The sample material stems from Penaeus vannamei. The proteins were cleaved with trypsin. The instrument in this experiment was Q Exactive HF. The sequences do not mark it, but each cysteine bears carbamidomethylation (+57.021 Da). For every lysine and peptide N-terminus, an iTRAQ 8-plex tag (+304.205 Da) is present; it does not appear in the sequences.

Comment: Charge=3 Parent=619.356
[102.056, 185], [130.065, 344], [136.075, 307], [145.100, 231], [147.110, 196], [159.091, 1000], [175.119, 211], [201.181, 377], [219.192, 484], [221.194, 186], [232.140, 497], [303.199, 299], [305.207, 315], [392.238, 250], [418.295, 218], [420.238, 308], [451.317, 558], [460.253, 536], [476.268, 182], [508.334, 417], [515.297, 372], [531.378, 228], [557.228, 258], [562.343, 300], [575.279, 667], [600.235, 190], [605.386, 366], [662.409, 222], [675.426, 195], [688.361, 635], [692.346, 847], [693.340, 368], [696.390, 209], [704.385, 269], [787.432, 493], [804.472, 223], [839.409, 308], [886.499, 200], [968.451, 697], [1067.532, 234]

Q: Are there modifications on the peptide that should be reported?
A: No, none.

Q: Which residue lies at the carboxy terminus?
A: Lysine, written K.

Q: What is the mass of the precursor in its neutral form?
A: 1855.046 Da = 3 × (m/z − 1.00728).

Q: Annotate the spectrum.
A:
451.317,y1 +K
508.334,y2 +G
605.386,y3 +P
303.199,y3(2+)
662.409,y4 +G
704.385,y10(2+)
392.238,b1 +S
562.343,b3 +GL
675.426,b4 +I
804.472,b5 +E
102.056,immonium E
159.091,immonium W
305.207,tag ion

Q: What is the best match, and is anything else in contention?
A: SGLIEFGWGPGK (99%)

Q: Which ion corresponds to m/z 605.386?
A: That's y3 at m/z 605.386, in other words the last 3 residues (PGK), charge 1+.

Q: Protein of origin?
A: Deltamethrin resistance protein prag01 domain-containing protein (C7M84_021246, A0A3R7Q9R6), residues 88 to 99.

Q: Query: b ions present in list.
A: b1, b3, b4 and b5.